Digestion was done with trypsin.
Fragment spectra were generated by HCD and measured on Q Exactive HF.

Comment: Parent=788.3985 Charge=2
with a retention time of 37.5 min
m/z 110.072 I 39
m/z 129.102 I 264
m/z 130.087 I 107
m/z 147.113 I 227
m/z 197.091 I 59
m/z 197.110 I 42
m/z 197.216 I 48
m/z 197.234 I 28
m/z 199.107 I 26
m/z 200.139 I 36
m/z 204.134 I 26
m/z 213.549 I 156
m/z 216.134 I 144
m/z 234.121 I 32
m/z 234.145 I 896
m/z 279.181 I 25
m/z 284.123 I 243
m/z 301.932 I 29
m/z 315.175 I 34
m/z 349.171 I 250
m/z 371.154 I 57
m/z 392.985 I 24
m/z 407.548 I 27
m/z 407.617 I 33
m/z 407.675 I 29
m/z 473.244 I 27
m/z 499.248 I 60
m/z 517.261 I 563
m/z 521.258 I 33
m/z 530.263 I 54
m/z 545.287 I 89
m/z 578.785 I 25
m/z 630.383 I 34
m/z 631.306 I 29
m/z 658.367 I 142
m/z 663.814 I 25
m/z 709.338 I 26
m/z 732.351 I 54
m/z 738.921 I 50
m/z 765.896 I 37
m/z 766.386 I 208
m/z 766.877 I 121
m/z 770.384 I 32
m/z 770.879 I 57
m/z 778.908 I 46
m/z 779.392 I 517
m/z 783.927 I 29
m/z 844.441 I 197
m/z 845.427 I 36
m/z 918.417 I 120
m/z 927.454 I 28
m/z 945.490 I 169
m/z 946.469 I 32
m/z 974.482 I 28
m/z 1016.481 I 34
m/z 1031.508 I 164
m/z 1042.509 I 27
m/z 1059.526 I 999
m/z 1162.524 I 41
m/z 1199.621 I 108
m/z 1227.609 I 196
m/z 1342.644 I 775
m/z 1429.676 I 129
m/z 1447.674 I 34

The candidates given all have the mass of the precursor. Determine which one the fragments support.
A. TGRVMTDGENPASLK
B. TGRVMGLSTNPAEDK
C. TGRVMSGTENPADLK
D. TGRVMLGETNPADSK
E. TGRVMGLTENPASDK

Choice D, TGRVMLGETNPADSK.

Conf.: 0.99
Labelled peaks: y1-H2O+ at 129.102 | y1-NH3+ at 130.087 | y1+ at 147.113 | y2-H2O+ at 216.134 | y2+ at 234.145 | PAD internal at 284.123 | b3+ at 315.175 | y3+ at 349.171 | PADS internal at 371.154 | b9++ at 473.244 | y5-H2O+ at 499.248 | y5+ at 517.261 | b10-H2O++ at 521.258 | b10++ at 530.263 | b5+ at 545.287 | b11++ at 578.785 | y6+ at 631.306 | b6+ at 658.367 | y7+ at 732.351 | parent-H2O++ at 779.392 | b8+ at 844.441 | y9+ at 918.417 | b9+ at 945.490 | y10+ at 1031.508 | b10-NH3+ at 1042.509 | b10+ at 1059.526 | y11+ at 1162.524 | a12+ at 1199.621 | b12+ at 1227.609 | b13+ at 1342.644 | b14+ at 1429.676